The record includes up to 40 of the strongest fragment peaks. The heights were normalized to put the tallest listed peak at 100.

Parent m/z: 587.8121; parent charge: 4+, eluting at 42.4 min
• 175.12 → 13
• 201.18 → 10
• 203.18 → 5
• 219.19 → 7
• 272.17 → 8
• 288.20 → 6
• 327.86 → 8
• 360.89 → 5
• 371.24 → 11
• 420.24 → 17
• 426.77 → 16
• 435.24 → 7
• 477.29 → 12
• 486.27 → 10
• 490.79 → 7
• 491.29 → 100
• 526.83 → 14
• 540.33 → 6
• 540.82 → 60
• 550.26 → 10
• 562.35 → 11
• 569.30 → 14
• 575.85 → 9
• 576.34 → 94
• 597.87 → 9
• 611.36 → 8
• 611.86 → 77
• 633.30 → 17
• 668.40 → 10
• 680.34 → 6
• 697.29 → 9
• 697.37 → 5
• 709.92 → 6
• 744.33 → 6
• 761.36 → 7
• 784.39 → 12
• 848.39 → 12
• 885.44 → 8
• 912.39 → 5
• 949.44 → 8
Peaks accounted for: 175.12 is y1 +R; 288.20 is y2 +L; 435.24 is y3 +M[+15.9949]; 550.26 is y4 +D; 697.29 is y5 +M[+15.9949]; 912.39 is y7 +SQ; 420.24 is b1 +[+304.2054]-D; 426.77 is b2^2+ +K[+304.2054]; 491.29 is b3^2+ +E; 540.82 is b4^2+ +V; 576.34 is b5^2+ +A; 611.86 is b6^2+ +A; 668.40 is b7^2+ +L; 371.24 is y3-CH4SO; 486.27 is y4-CH4SO; 633.30 is y5-CH4SO; 761.36 is y6-CH4SO; 848.39 is y7-CH4SO; 949.44 is y8-CH4SO; 709.92 is b8-H2O^2+; 562.35 is internal K[+304.2054]E
ID: [+304.2054]-DK[+304.2054]EVAALTSQM[+15.9949]DM[+15.9949]LR - 0.99
Modifications: an iTRAQ 8-plex tag on the N-terminus, an iTRAQ 8-plex tag on K2, oxidation on M11 and oxidation on M13
Chemical formula: C84[13C]14H170N26[15N]2O33S2
Monoisotopic mass: 2347.2337 Da
Intensity explained: 76%
Backbone bonds with an ion: 13 of 14
Source protein: CAP-Gly domain-containing linker protein 2 (Clip2, O55156)
Protein positions: 836-850

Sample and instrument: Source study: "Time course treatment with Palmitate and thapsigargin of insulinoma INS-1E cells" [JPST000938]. Species sampled: Rattus rattus. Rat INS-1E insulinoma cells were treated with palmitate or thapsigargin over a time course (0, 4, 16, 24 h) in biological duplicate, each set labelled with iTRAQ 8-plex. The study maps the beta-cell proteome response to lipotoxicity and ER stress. Enzyme: trypsin. Fragment spectra were generated by HCD and measured on LTQ Orbitrap Velos.